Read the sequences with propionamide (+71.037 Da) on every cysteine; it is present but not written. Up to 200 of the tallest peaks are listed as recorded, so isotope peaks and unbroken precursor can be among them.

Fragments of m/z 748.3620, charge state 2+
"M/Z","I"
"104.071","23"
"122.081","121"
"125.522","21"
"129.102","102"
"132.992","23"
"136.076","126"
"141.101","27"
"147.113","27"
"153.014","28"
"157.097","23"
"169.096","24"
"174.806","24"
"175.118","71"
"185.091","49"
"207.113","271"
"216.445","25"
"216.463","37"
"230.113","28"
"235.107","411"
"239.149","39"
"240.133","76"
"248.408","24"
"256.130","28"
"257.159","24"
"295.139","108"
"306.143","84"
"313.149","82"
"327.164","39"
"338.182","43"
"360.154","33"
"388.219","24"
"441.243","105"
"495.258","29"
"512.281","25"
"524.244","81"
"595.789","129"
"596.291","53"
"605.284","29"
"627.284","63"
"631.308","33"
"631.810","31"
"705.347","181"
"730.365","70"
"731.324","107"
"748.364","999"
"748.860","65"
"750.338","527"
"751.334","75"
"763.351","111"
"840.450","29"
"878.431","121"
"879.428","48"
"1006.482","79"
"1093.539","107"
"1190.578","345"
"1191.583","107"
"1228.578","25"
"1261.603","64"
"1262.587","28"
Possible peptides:
- AYAPSQKPEGERY 99%
Elemental formula: C66H98N18O22
Calculated monoisotopic mass: 1494.7103 Da
Precursor error: -0.6 ppm
Observed mass: 1494.709 Da
Termini: one end was not made by the enzyme
Assigned peaks: 748.364 p++, 750.338 y6+, 235.107 b2+, 1190.578 y10+, 207.113 a2+, 595.789 y10++, 136.076 immonium Y, 878.431 y7+, 295.139 int PSQ-H2O, 1191.583 y10+ iso1, 1093.539 y9+, 441.243 int PSQK, 306.143 b3+, 313.149 int PSQ, 524.244 y4+, 1006.482 y8+, 748.860 p++ iso1, 1261.603 y11+, 596.291 y10++ iso1, 185.091 int PS, 879.428 y7+ iso1, 338.182 y2+, 631.308 y11++, 631.810 y11++ iso1, 256.130 int APS, 141.101 int AP-CO, 257.159 int QK, 169.096 int AP, 157.097 int PS-CO

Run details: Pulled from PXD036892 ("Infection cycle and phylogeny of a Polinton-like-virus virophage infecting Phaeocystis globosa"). Conditions of this sample: method: Q Exactive HF. Protein cleavage by trypsin. Peptide fragmentation: HCD.